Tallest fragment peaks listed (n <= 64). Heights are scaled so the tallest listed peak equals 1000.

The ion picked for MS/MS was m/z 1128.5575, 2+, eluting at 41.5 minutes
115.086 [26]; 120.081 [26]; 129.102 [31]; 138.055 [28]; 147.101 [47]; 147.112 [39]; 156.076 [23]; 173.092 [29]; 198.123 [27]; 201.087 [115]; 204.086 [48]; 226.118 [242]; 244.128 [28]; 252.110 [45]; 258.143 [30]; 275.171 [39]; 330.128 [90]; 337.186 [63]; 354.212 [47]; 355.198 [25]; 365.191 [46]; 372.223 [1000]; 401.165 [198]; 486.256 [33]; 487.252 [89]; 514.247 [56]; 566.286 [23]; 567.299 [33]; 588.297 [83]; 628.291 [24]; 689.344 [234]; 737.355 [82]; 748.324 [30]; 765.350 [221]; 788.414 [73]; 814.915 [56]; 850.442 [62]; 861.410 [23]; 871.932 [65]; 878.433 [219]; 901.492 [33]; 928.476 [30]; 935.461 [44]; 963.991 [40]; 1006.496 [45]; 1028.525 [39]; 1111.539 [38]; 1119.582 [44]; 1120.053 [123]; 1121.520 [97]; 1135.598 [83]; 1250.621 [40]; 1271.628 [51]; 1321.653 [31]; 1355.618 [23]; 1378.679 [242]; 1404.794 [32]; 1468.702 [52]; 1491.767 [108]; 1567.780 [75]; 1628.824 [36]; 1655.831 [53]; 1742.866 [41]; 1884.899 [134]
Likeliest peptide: AEEAINHLGADSFLVTTDPQK (prob. 0.99)
Elemental formula: C98H154N26O35; Explained intensity: 90%; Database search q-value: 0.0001; From protein: Probable cinnamyl alcohol dehydrogenase 9 (CAD9, P42734); Location: 220-240
Ion assignments: 372.223 is y3 | 1378.679 is y13 | 226.118 is internal PQ | 689.344 is y6 | 765.350 is b7 | 878.433 is b8 | 401.165 is b4 | 1884.899 is b18 | 1120.053 is prec-NH3 2+ | 201.087 is b2 | 1491.767 is y14 | 1121.520 is b11 | 330.128 is b3 | 487.252 is y4 | 1135.598 is y10 | 588.297 is y5 | 737.355 is a7 | 1567.780 is b15 | 788.414 is y7 | 871.932 is y16 2+ | 850.442 is a8 | 814.915 is y15 2+ | 514.247 is b5 | 1468.702 is b14 | 354.212 is y3-H2O | 365.191 is internal INH | 1006.496 is b10 | 252.110 is internal NH | 935.461 is b9 | 1742.866 is y16 | 1250.621 is y11 | 963.991 is y18 2+ | 147.112 is y1 | 1028.525 is y19 2+ | 275.171 is y2 | 1628.824 is y15 | 486.256 is a5 | 901.492 is y8 | 1321.653 is y12 | 129.102 is y1-H2O | 258.143 is y2-NH3 | 748.324 is b7-NH3 | 928.476 is y17 2+ | 173.092 is a2 | 198.123 is internal PQ-CO | 120.081 is immonium F | 355.198 is y3-NH3 | 628.291 is b6 | 861.410 is b8-NH3 | 1355.618 is b13

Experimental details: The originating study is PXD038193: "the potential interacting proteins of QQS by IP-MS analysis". Sample species: Arabidopsis thaliana. Anthers at flower stages 12-15 were collected; proteins were immunoprecipitated via the FLAG or GFP tag and analysed by LC-MS/MS on an LTQ instrument. The peptides come from proteins digested with trypsin. Instrument used: LTQ. Fragmentation used: HCD.